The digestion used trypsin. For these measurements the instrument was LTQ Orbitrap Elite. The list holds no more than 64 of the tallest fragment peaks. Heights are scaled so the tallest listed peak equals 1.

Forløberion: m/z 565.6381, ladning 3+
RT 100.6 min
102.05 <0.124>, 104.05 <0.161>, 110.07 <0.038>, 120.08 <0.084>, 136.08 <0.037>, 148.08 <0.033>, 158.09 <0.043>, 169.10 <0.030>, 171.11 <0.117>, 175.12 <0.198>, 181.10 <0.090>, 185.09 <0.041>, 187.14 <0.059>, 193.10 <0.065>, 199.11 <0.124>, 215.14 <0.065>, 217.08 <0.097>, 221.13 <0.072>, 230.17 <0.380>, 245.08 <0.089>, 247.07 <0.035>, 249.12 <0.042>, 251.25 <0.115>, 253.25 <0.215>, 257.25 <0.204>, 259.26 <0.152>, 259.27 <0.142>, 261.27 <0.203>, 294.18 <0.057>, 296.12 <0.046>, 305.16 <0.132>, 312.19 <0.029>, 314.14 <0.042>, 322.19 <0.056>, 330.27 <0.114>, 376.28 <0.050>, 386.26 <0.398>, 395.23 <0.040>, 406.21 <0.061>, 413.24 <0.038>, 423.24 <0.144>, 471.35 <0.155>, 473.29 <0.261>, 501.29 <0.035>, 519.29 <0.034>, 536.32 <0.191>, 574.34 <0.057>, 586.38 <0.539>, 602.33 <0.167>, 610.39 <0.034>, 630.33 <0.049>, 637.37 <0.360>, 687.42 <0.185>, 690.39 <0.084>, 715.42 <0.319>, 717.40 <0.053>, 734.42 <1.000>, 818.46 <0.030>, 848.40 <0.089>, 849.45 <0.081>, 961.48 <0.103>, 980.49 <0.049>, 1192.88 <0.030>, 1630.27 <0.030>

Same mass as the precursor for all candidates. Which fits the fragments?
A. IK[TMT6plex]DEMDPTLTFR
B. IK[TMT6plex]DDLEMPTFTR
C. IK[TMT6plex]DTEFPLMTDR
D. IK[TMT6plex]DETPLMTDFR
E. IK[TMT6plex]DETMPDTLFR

Option A: IK[TMT6plex]DEMDPTLTFR.

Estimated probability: 99%
Explained peaks:
102.05: Imm-E
104.05: Imm-M
120.08: Imm-F
158.09: y1-NH3
171.11: int(PT-CO)
175.12: y1
181.10: int(PT-H2O)
187.14: int(TL-CO)
199.11: int(PT)
215.14: int(TL)
217.08: int(DE-CO)
221.13: int(TF-CO)
230.17: intact tag
245.08: int(DE)
247.07: int(MD)
249.12: int(TF)
294.18: int(PTL-H2O)
296.12: int(DPT-H2O)
305.16: y2-NH3
312.19: int(PTL)
314.14: int(DPT)
322.19: y2
406.21: y3-NH3
413.24: int(PTLT)
423.24: y3
471.35: b2
473.29: int(K[TMT6plex]D)
519.29: y4-NH3
536.32: y4
586.38: b3
602.33: int(K[TMT6plex]DE)
637.37: y5
687.42: a4
715.42: b4
717.40: y6-NH3
734.42: y6
849.45: y7
961.48: b6
980.49: y8